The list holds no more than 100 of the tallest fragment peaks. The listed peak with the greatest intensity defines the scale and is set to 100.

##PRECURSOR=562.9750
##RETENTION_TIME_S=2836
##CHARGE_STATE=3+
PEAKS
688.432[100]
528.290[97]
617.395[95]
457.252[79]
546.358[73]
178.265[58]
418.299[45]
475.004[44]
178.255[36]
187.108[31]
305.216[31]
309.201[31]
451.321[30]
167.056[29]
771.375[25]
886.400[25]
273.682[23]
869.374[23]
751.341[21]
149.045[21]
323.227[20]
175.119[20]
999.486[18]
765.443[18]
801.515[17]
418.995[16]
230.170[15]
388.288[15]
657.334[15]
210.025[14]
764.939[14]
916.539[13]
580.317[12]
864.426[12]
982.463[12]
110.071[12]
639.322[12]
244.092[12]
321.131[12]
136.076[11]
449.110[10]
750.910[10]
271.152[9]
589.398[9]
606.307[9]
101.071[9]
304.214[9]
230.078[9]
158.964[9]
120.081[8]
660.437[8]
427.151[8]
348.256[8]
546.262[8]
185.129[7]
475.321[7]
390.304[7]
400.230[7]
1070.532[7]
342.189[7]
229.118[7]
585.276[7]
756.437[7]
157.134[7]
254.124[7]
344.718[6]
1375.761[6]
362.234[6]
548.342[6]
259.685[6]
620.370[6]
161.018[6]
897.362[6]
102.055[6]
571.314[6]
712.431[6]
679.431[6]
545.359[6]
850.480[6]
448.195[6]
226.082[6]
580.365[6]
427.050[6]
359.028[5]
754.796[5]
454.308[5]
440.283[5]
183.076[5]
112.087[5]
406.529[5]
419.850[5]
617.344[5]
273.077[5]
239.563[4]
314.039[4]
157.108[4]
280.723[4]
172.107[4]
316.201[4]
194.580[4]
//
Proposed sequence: [TMTpro]-LQAALDNEAGGRPA
Assignment confidence: confident, 99%
Bonds covered: 12 of 13; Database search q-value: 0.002; Species: Mus musculus; Order not shown by the fragments: P13-A14
Fragment matches:
imm. Q 101.071
imm. E 102.055
imm. R-NH3 112.087
int. AL-CO 157.134
y3²⁺ 172.107
int. AL 185.129
y2 187.108
int. NE-H2O 226.082
int. LD 229.118
int. DN 230.078
int. NE 244.092
int. GGR 271.152
whole tag 305.216
int. AGGR 342.189
a1 390.304
y4 400.230
b1 418.299
y5 457.252
y6 528.290
b2 546.358
a3 589.398
b3 617.395
y7-H2O 639.322
y7 657.334
a4 660.437
b4 688.432
b12²⁺ 750.910
y8 771.375
b5 801.515
y9-NH3 869.374
y9 886.400
b6 916.539
y10-NH3 982.463
y10 999.486
y11 1070.532

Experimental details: The specimen is from Mus musculus. Sample conditions: material: heart. Digestion enzyme: trypsin. MS2 spectra: HCD, acquired on Orbitrap Fusion Lumos.